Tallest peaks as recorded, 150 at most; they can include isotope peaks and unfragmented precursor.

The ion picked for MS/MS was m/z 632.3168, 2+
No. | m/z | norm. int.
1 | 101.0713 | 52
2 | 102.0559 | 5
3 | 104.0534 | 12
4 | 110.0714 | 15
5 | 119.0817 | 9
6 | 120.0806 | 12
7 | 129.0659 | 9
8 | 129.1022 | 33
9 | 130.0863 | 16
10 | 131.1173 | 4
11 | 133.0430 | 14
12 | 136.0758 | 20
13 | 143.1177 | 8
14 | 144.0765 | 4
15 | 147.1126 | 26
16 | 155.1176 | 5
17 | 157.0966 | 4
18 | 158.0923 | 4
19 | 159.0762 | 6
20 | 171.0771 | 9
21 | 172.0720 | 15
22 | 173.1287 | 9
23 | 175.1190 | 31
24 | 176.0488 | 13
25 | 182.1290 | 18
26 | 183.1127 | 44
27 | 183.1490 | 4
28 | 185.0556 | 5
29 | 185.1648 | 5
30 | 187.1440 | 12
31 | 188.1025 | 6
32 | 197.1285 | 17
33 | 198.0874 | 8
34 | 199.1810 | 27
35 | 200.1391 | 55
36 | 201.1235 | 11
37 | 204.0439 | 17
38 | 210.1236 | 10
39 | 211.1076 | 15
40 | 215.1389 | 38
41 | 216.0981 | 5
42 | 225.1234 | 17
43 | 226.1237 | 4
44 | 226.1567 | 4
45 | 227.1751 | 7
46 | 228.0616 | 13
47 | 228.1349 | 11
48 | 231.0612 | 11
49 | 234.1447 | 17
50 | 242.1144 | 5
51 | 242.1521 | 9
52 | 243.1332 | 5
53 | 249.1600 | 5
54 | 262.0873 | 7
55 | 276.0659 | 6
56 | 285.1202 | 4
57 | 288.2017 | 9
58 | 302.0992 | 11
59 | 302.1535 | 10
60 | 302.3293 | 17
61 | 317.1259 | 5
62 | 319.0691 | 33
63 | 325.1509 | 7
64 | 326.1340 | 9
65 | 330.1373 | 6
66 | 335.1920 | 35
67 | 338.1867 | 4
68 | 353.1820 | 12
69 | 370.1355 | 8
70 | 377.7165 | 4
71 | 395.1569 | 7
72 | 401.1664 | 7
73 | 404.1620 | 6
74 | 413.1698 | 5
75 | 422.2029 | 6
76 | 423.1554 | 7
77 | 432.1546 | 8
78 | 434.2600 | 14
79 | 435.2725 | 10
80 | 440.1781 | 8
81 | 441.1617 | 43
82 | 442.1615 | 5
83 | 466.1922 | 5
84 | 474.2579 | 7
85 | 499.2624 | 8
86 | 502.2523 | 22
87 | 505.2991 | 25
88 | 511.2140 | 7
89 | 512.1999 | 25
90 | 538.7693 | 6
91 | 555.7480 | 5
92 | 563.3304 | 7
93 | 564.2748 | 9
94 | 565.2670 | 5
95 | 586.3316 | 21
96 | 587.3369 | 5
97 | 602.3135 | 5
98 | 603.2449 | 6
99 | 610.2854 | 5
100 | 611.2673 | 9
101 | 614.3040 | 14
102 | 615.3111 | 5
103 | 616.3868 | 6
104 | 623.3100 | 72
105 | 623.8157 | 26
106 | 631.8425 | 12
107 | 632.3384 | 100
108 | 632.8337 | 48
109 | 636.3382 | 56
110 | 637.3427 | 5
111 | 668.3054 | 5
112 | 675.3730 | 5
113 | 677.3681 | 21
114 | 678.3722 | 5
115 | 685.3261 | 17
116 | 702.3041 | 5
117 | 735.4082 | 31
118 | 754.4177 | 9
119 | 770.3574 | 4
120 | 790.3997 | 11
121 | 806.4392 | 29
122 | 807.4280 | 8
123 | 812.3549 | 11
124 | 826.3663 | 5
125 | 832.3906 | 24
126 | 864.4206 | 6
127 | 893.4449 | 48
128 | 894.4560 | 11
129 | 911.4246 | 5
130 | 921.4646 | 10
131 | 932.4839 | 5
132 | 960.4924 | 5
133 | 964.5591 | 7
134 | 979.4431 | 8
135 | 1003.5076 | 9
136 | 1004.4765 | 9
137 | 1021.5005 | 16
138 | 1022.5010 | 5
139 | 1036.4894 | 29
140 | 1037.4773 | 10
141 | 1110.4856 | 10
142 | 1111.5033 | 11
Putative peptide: ELQSENQFLR
Posterior probability: 90%
Formula: C54H86N16O19
Calculated mass: 1262.6255 Da
Cleavages seen: 7 of 9
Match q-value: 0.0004
Assignments:
101.0713 Q immonium
102.0559 a1
120.0806 F immonium
158.0923 y1-NH3
175.1190 y1
215.1389 a2
225.1234 b2-H2O
243.1332 b2
288.2017 y2
353.1820 b3-H2O
435.2725 y3
502.2523 y8-H2O^2+
563.3304 y4
623.3100 prec-H2O^2+
623.8157 prec-H2O^2+ isotope
677.3681 y5
678.3722 y5 isotope
812.3549 b7-NH3
893.4449 y7
894.4560 y7 isotope
1003.5076 y8-H2O
1004.4765 y8-NH3
1021.5005 y8
1022.5010 y8 isotope

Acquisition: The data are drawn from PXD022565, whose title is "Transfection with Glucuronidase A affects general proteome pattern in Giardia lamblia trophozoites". This one is from Giardia duodenalis assemblage B. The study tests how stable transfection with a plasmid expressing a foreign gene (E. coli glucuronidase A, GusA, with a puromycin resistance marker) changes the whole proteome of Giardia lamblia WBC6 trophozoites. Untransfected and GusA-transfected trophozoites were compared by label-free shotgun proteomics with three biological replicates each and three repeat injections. Sample conditions: strain: WBC6; material: trophozoites; genotype: wild type (untransfected); medium: modified TYI-S-33. Protein digestion was performed with trypsin. Fragment spectra were generated by HCD and measured on Q Exactive HF.